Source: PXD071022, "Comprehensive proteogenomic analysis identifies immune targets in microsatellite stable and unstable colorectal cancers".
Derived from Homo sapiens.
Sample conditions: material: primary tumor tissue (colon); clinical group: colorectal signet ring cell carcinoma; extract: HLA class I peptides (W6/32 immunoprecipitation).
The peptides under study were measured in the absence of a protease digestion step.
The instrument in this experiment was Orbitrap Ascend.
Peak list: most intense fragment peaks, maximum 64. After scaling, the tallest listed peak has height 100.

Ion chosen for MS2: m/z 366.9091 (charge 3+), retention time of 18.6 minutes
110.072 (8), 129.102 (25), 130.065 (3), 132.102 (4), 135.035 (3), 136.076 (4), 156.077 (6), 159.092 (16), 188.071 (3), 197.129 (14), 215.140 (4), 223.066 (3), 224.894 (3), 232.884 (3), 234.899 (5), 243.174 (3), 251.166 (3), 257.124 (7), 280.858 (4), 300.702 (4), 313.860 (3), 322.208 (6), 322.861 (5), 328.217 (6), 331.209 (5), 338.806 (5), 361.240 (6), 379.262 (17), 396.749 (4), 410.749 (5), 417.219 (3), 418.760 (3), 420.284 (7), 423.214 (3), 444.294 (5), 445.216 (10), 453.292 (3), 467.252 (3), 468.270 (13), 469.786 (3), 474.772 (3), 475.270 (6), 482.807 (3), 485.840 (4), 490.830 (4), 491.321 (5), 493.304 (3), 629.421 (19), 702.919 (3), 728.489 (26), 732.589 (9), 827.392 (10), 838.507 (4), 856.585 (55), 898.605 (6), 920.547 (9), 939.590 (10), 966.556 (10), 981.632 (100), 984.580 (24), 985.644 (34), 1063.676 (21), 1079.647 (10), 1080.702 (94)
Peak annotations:
y4	444.294
y5^2	300.702
y6	728.489
y7	856.585
b5^2	328.217
b8	981.632
b8^2	491.321
y7-17^2	420.284
b8-17^2	482.807
a2	215.140
Sequences that fit:
- EIKKRGIRV (confidence 98%)
Modifications: none
Elemental formula: C48H91N17O12
Calculated monoisotopic mass: 1097.7033 Da
Share of listed intensity explained: 30%
Cleavages seen: 5 of 8
Observed mass: 1097.705 Da
Residues whose order the peaks leave open: E1-I2, G6-R8